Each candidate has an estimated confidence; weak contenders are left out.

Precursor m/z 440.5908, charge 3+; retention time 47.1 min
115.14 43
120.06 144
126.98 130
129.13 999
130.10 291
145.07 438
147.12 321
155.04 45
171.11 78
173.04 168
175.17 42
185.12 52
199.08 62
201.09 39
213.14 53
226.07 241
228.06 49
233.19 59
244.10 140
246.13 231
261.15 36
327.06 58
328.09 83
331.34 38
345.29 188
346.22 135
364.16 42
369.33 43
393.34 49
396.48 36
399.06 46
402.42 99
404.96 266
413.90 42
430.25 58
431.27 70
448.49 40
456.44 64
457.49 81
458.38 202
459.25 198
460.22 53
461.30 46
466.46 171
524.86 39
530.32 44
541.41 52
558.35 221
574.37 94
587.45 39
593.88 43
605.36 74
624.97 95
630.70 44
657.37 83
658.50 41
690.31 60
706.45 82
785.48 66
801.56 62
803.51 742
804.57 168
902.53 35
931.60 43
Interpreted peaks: {"y1 +K": 147.12, "y3 +VV": 345.29, "y4 +I": 458.38, "y5 +F": 605.36, "y6 +T": 706.45, "y7 +P": 803.51, "y7++": 402.42, "y8 +K": 931.60, "y8++": 466.46, "y10++ +TD": 574.37, "y11++ +T": 624.97, "b2 +AT": 173.04, "y1-H2O": 129.13, "y7-H2O": 785.48, "y8-H2O++": 457.49, "b2-H2O": 155.04, "a2": 145.07, "y2 or a3": 246.13, "imm. F": 120.06, "y7 M+1": 804.57}
Suggested sequence: ATTDKPTFIVVK
Assignment confidence: 99%
Calculated monoisotopic mass: 1318.7497 Da
Share of listed intensity explained: 56%
Bond coverage: 9 of 11
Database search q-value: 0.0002
Neutral mass: 1318.751 Da
Residues whose order the peaks leave open: T3-D4

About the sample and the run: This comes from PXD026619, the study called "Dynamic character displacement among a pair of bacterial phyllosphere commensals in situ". Species in the dataset: Rhizobium sp. Leaf68 and Sphingomonas sp. Leaf257. Protein digestion was performed with trypsin. Instrument: Orbitrap Fusion; fragmentation: HCD. Fragment masses are of low resolution, good to about 0.5 m/z.